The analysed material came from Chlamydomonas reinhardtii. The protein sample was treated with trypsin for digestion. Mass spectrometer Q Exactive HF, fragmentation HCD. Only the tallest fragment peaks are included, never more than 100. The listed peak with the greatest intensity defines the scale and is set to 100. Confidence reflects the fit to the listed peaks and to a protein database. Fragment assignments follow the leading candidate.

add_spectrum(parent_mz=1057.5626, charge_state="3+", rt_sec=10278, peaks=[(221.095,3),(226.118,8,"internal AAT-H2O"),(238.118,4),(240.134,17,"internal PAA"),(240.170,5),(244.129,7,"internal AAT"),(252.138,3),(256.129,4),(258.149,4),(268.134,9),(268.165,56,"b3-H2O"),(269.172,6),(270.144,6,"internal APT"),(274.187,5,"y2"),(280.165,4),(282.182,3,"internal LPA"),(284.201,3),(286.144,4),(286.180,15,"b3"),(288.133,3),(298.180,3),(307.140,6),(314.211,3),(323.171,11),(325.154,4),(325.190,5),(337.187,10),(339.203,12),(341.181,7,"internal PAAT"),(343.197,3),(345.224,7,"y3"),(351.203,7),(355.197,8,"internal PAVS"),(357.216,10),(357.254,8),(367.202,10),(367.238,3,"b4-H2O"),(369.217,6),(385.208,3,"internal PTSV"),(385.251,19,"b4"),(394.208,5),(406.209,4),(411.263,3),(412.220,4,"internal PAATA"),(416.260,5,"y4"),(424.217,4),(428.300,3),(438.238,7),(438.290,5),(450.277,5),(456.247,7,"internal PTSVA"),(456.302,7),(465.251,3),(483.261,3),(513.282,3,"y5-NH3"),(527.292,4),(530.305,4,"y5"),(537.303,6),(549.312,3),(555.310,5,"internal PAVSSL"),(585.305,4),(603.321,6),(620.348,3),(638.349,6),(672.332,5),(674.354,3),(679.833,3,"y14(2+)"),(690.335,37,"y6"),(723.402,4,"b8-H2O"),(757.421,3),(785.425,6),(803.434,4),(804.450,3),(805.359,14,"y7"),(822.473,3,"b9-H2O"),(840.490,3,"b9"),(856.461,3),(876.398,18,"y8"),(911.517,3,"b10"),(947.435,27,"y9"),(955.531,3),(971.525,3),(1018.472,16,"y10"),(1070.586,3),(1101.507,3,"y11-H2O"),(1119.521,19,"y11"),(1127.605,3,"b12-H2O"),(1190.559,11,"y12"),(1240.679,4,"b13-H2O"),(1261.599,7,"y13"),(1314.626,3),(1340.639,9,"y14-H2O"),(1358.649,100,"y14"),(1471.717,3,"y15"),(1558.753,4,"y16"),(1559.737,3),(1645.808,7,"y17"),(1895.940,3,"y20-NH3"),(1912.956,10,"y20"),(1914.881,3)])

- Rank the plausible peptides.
    ATLVAPTSVAFSLPAVSSLPAATAAADC[Carbamidomethyl]NAAVR 0.99

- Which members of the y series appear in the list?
  y2, y3, y4, y5, y6, y7, y8, y9, y10, y11, y12, y13, y14, y15, y16, y17 and y20.

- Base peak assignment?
  Ion: y14. m/z: 1358.649. Corresponds to the last 14 residues (PAATAAADCNAAVR), charge 1+.

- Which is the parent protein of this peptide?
  Uncharacterized protein (CHLRE_18g750047v5, A0A2K3CNK7), residues 3698 to 3730 (shared; other genes: 3).